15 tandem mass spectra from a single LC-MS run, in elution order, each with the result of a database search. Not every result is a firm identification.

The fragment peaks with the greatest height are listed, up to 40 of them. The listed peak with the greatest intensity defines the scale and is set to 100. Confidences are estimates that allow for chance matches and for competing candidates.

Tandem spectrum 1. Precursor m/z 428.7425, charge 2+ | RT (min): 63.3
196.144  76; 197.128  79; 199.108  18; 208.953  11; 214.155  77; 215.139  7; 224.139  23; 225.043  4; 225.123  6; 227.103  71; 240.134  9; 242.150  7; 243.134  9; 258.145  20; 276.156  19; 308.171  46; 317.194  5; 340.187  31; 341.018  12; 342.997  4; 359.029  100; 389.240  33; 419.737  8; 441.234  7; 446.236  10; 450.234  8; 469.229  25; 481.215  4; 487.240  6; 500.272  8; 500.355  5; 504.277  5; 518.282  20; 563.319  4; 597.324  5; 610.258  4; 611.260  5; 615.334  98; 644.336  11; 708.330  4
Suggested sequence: QIPEIEK
Reliability: near certain
Mass error: +0.3 ppm
Share of listed intensity explained: 60%
Organism: Chlorobaculum tepidum
Peaks accounted for:
615.334	y5
214.155	a2
227.103	int(PE)
308.171	y5++
389.240	y3
340.187	int(IPE)
469.229	int(PEIE)
224.139	b2-H2O
258.145	y2-H2O
518.282	y4
276.156	y2
199.108	int(PE-CO)
243.134	int(EI)
419.737	p-H2O++
450.234	b4-H2O
500.272	y4-H2O
242.150	b2
215.139	int(EI-CO)
225.123	b2-NH3
597.324	y5-H2O
563.319	b5-H2O

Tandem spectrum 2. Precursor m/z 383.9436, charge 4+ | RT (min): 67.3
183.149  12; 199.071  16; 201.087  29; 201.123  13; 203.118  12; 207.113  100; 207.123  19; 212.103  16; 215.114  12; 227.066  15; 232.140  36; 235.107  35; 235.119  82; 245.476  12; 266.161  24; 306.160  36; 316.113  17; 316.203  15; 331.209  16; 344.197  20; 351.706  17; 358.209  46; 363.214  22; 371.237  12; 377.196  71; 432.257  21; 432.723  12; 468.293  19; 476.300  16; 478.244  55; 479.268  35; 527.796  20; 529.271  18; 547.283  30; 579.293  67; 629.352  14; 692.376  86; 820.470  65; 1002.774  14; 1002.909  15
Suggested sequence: YAEDPHKLTTAMR
Reliability: near certain
Mass error: -0.0 ppm
Share of listed intensity explained: 65%
Organism: Chlorobaculum tepidum
Peaks accounted for:
207.113	a2
692.376	y6
235.119	int(PH)
377.196	y3
579.293	y5
820.470	y7
478.244	y4
306.160	y2
235.107	b2
479.268	y8++
201.087	int(AE)
266.161	int(HK)
363.214	int(PHK)
527.796	y9++
207.123	int(PH-CO)
316.113	int(AED)
476.300	int(PHKL)

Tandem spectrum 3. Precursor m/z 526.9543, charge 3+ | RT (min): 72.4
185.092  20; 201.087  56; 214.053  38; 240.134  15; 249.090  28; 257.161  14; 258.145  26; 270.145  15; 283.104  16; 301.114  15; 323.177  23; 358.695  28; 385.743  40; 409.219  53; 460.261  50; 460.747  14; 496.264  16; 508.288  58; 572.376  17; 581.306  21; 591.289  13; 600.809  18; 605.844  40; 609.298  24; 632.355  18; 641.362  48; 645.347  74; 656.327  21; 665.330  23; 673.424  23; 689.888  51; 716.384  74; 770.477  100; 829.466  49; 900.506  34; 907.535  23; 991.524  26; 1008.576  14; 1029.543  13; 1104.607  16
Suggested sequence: AEPATTTHPTLALQK
Reliability: near certain
Mass error: -0.2 ppm
Share of listed intensity explained: 44%
Organism: Chlorobaculum tepidum
Peaks accounted for:
770.477	y7
201.087	b2
689.888	y13++
460.261	y13+++
641.362	y12++
605.844	y11++
385.743	y7++
258.145	y2-NH3
609.298	int(PATTTH)
673.424	y6
907.535	y8
632.355	y12-H2O++
572.376	y5
270.145	a3
1008.576	y9
257.161	y2-H2O
Likely also present: TM(+15.99)EGNEALAHVAYR (3+), giving b2 249.090, y3 409.219, y4 508.288, y5 645.347, y6 716.384, y7 829.466, y8 900.506, y9 1029.543

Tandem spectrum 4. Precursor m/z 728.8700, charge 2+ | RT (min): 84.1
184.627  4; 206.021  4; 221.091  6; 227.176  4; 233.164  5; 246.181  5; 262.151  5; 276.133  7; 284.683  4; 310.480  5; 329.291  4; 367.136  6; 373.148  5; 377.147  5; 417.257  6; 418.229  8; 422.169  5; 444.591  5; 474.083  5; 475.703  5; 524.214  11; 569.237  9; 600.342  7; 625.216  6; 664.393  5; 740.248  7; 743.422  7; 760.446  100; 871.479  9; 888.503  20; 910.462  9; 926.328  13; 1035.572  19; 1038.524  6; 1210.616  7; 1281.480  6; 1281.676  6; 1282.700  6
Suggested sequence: YGSNFQPFVNKR
Reliability: very likely
Mass error: -0.3 ppm
Share of listed intensity explained: 53%
Organism: Chlorobaculum tepidum
Peaks accounted for:
760.446	y6
888.503	y7
1035.572	y8
871.479	y7-NH3
569.237	b5
743.422	y6-NH3
276.133	int(FQ)
221.091	b2
417.257	y3
422.169	b4

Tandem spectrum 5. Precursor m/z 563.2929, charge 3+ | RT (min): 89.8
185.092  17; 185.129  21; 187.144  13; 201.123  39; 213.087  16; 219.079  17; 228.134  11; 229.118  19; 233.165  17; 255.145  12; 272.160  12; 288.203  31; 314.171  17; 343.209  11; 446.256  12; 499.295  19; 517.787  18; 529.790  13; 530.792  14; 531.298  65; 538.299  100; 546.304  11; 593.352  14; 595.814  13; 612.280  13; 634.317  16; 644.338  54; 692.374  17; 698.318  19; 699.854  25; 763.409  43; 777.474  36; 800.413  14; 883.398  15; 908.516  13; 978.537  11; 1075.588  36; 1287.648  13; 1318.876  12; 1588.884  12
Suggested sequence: TAVEPDPSKAQFEIR
Reliability: near certain
Mass error: -0.5 ppm
Share of listed intensity explained: 53%
Organism: Chlorobaculum tepidum
Peaks accounted for:
538.299	y9++
644.338	y11++
763.409	y6
201.123	int(VE-CO)
1075.588	y9
288.203	y2
699.854	y12-H2O++
229.118	int(VE)
185.092	int(PS)
692.374	y5
213.087	int(PD)
595.814	y10++
529.790	y9-NH3++
272.160	b3
446.256	y7++
546.304	y4-H2O
978.537	y8

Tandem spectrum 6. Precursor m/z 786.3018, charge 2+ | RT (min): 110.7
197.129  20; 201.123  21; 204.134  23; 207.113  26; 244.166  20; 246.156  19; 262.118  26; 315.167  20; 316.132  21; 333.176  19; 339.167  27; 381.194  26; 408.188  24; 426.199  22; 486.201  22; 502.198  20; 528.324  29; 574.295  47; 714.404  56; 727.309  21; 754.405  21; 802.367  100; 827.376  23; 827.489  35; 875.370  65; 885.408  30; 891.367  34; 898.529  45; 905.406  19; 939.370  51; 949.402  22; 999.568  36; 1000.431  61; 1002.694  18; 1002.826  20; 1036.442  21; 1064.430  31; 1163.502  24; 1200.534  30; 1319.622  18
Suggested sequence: ADMPAM(+15.99)PPGGMGGGM(+15.99)Y
Reliability: long shot
Alternative assignments: ADMPAM(+15.99)PPGGM(+15.99)GGGMY - long shot; ADM(+15.99)PAMPPGGMGGGM(+15.99)Y - long shot; ADM(+15.99)PAMPPGGM(+15.99)GGGMY - long shot
Peaks accounted for (top candidate):
875.370	y10-CH4SO
939.370	y10
486.201	b5
Likely also present: GFGFVDM(+15.99)PNESEAR (2+), giving y2 246.156, b3 262.118, y7 802.367, y8 949.402, y9 1064.430, y10 1163.502

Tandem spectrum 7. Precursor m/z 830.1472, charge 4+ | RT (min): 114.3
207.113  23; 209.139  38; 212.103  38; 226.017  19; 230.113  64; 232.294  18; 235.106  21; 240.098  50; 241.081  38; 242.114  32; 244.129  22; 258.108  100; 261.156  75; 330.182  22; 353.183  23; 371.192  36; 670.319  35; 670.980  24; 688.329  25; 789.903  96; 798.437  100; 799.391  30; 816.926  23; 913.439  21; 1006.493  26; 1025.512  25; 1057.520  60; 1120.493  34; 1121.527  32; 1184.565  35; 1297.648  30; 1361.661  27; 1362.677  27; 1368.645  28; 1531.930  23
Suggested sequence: QEIFSTAADNQTSVEVHVLQGERPM(+15.99)ASDNK
Reliability: very likely
Mass error: -1.0 ppm
Share of listed intensity explained: 51%
Organism: Chlorobaculum tepidum
Peaks accounted for:
258.108	b2
261.156	y2
230.113	a2
240.098	b2-H2O
241.081	b2-NH3
371.192	b3
1184.565	y11-CH4SO
1120.493	y10
1297.648	y12-CH4SO
799.391	y14++
1361.661	y12
1006.493	y18++
688.329	b6-H2O
207.113	int(FS-CO)
353.183	b3-H2O
244.129	y2-NH3
913.439	y16++
235.106	int(FS)

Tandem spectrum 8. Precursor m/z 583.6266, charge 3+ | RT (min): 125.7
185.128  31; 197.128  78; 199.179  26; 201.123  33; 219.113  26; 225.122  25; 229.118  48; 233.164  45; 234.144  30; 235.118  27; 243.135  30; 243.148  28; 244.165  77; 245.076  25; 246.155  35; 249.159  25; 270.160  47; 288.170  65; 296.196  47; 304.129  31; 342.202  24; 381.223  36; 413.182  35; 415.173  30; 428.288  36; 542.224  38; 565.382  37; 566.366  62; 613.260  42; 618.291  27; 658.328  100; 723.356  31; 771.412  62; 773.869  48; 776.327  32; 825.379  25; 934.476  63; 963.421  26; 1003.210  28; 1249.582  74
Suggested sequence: ALAMLGM(+15.99)EEIAWIER
Reliability: toss-up
Alternative assignments: ALAM(+15.99)LGMEEIAWIER - long shot
Peaks accounted for (top candidate):
1249.582	y10
773.869	y13-H2O++
185.128	b2

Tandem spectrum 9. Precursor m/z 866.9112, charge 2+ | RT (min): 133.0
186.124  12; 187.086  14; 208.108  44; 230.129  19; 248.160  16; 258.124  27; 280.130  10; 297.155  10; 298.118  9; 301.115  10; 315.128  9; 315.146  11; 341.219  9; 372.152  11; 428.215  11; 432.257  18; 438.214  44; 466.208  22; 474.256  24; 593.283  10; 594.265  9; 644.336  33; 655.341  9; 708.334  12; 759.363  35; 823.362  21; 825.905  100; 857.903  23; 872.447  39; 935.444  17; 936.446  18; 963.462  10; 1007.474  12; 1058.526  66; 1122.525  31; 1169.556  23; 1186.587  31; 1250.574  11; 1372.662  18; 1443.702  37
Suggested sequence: QPAWQWLDM(+15.99)ESAVR
Reliability: near certain
Mass error: +2.3 ppm
Share of listed intensity explained: 57%
Organism: Chlorobaculum tepidum
Peaks accounted for:
1058.526	y9-CH4SO
208.108	b2-H2O
872.447	y8-CH4SO
1443.702	y12-CH4SO
759.363	y7-CH4SO
644.336	y6-CH4SO
1186.587	y10-CH4SO
1122.525	y9
857.903	p-H2O++
466.208	b4-NH3
823.362	y7
1372.662	y11-CH4SO
432.257	y4
936.446	y8
708.334	y6
1007.474	b8-H2O
1250.574	y10
297.155	b3
280.130	b3-NH3
593.283	b5-H2O
594.265	b5-NH3

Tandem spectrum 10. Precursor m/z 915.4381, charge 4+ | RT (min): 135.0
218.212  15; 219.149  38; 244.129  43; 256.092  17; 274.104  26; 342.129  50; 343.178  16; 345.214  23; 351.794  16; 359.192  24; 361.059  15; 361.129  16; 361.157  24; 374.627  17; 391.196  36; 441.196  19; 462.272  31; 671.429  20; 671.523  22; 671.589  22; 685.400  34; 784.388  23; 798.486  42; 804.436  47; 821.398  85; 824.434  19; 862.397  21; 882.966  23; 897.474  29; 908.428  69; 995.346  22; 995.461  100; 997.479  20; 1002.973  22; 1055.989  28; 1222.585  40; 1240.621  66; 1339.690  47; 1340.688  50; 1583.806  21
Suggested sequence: ESGLPDEVKQHYINASPEDVEVNLSSPTGYPMR
Reliability: toss-up
Peaks accounted for:
995.461	y9
821.398	y7
908.428	y8
342.129	int(PDE)
1222.585	y11
391.196	int(YIN)
274.104	b3
441.196	int(PDEV)
256.092	b3-H2O

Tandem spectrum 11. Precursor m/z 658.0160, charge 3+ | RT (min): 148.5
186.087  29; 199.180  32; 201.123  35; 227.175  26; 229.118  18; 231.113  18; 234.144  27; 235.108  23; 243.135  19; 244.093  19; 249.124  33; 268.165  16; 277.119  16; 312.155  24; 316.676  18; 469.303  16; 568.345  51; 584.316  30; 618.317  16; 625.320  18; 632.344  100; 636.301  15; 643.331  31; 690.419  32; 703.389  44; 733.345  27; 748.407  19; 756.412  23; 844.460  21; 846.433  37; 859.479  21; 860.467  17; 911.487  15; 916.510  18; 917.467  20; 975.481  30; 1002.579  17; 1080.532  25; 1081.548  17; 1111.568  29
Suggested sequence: ILELDTALQDEVPM(+15.99)LQK
Reliability: very likely
Mass error: +1.4 ppm
Share of listed intensity explained: 30%
Organism: Chlorobaculum tepidum
Peaks accounted for:
632.344	y5
568.345	y5-CH4SO
199.180	a2
975.481	y8
227.175	b2
756.412	b7
316.676	y5++
469.303	b4
911.487	y8-CH4SO

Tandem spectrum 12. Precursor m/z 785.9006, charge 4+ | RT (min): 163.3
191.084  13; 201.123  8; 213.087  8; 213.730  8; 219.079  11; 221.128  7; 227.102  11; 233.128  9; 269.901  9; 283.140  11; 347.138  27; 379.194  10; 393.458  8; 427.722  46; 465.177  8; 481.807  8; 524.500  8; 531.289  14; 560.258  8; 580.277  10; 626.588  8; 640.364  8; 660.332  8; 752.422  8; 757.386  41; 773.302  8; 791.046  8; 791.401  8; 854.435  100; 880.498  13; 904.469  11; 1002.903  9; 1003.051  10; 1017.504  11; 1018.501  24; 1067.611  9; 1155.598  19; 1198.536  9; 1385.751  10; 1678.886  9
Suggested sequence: M(+15.99)AQFDYLINRPLTVQAFVYPPEAGQQK
Reliability: very likely
Mass error: -2.2 ppm
Share of listed intensity explained: 58%
Organism: Chlorobaculum tepidum
Peaks accounted for:
854.435	y8
427.722	y8++
757.386	y7
347.138	b3
531.289	y5
191.084	a2
1017.504	y9
219.079	b2
227.102	int(PE)
283.140	b3-CH4SO
580.277	int(PPEAGQ)
379.194	y7++
1678.886	b14
660.332	y6
201.123	int(TV)

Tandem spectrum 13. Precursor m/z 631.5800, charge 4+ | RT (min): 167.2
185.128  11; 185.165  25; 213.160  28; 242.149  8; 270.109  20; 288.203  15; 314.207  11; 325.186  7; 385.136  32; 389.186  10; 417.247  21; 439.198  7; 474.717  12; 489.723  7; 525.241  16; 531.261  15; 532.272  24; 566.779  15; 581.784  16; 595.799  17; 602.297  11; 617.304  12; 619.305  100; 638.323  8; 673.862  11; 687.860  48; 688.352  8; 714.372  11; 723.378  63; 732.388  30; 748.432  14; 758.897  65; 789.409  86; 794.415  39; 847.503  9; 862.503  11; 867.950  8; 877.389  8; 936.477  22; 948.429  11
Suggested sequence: VLTPGNRAEHDALAAAFGLSDELR
Reliability: near certain
Mass error: +1.2 ppm
Share of listed intensity explained: 73%
Organism: Chlorobaculum tepidum
Peaks accounted for:
619.305	y5
789.409	y7
758.897	b15++
723.378	b14++
687.860	b13++
794.415	b16++
732.388	y6
213.160	b2
185.165	a2
532.272	y4
936.477	y8
417.247	y3
595.799	b11++
288.203	y2
566.779	y11-NH3++
531.261	y10-NH3++
314.207	b3
714.372	y6-H2O
185.128	int(AL)
867.950	b17++

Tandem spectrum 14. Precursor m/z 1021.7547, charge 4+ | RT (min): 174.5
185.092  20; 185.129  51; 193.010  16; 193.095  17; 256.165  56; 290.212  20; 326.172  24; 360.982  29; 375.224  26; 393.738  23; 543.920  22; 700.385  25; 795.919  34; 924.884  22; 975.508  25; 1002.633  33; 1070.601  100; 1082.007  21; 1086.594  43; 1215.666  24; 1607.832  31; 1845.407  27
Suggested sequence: IAAM(+15.99)M(+15.99)QSPSIFIFTHDSIGLGEDGPTHQPIEQLAMLR
Reliability: long shot
Alternative assignments: IAAMM(+15.99)QSPSIFIFTHDSIGLGEDGPTHQPIEQLAM(+15.99)LR - long shot; IAAM(+15.99)MQSPSIFIFTHDSIGLGEDGPTHQPIEQLAM(+15.99)LR - long shot
Peaks accounted for (top candidate):
1070.601	y9
256.165	b3
185.129	b2
795.919	y14++

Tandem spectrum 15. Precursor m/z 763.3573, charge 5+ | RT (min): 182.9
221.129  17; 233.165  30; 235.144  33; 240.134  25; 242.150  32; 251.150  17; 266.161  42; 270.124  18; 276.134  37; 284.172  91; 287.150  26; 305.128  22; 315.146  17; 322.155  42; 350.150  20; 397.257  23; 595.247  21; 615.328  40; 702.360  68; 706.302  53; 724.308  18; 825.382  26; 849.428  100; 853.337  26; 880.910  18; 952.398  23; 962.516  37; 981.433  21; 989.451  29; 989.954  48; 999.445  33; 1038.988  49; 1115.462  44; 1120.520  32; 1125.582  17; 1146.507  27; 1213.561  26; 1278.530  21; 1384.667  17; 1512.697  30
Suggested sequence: EKDYSTFQFLQWYVAEQHEEEYLFSSMLHK
Reliability: near certain
Mass error: -0.1 ppm
Share of listed intensity explained: 79%
Organism: Chlorobaculum tepidum
Peaks accounted for:
849.428	y7
284.172	y2
702.360	y6
706.302	b6-H2O
1038.988	y17++
989.954	y16++ isotope
322.155	int(WY-CO)
266.161	y2-H2O
615.328	y5
962.516	y8
276.134	int(FQ)
999.445	b8
242.150	int(LQ)
1120.520	y18++
1512.697	y12
989.451	y16++
1146.507	b9
1213.561	y19++
287.150	int(QW-CO)
825.382	y13++
240.134	b2-H2O
397.257	y3
981.433	b8-H2O
350.150	int(WY)
880.910	y14-NH3++
724.308	b6
251.150	int(LH)
315.146	int(QW)
1125.582	y9

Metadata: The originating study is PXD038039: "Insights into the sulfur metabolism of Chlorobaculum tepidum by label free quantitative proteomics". Species: Chlorobaculum tepidum TLS. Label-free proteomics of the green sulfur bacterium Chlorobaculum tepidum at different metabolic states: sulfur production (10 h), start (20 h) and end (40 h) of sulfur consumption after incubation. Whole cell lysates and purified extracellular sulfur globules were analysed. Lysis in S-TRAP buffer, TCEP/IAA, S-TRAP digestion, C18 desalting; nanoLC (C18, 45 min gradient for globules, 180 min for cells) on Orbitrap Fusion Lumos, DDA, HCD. Conditions of this sample: material: whole cell lysate; time: 40 hours post incubation. The protease here was trypsin. Fragmentation by HCD.